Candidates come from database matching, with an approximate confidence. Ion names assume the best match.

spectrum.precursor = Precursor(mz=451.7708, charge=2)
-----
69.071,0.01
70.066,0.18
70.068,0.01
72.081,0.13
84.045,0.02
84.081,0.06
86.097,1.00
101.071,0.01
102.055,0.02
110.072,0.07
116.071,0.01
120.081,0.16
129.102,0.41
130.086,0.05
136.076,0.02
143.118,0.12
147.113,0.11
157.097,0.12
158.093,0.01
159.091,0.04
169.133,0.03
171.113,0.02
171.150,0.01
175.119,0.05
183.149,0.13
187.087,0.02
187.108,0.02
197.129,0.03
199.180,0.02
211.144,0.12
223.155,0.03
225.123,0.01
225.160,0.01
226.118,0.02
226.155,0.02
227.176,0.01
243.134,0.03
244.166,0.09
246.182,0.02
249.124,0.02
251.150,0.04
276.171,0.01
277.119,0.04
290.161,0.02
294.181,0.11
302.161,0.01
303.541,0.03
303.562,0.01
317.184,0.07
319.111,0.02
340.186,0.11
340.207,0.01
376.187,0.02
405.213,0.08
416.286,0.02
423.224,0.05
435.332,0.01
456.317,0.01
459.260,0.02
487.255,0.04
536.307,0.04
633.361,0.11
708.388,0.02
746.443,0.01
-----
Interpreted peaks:
ion	m/z
y1 +K	147.113
y2 +F	294.181
y3 +E	423.224
y4 +L	536.307
y5 +P	633.361
y5(2+)	317.184
y6 +L	746.443
b2 +GV	157.097
y1-NH3	130.086
y2-H2O	276.171
y3-H2O	405.213
a2	129.102
internal LP-CO	183.149
internal LP	211.144
internal LE-H2O	225.123
internal LE	243.134
internal EF-CO	249.124
internal EF	277.119
internal PLE	340.186
internal PLEF	487.255
imm P	70.066
imm V	72.081
imm E-H2O	84.045
imm K-NH3	84.081
imm L/I	86.097
imm E	102.055
imm F	120.081
Call: GVLPLEFK
Estimated probability: 0.99
Other candidates: none found
PTMs: none | Formula: C44H71N9O11 | Calculated monoisotopic mass: 901.5273 Da | Mass error: -0.3 ppm | Intensity explained: 77% | Cleavages seen: 6 of 7 | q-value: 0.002 | Order not fixed by the main ion series: G1-V2

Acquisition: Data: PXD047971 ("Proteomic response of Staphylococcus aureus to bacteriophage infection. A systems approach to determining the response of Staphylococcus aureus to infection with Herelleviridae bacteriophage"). Species sampled: Staphylococcus aureus. Conditions of this sample: strain: SA191REV (sequence type 239); material: cells; medium: LB. The protease used was trypsin. Instrument for these spectra: Q Exactive HF.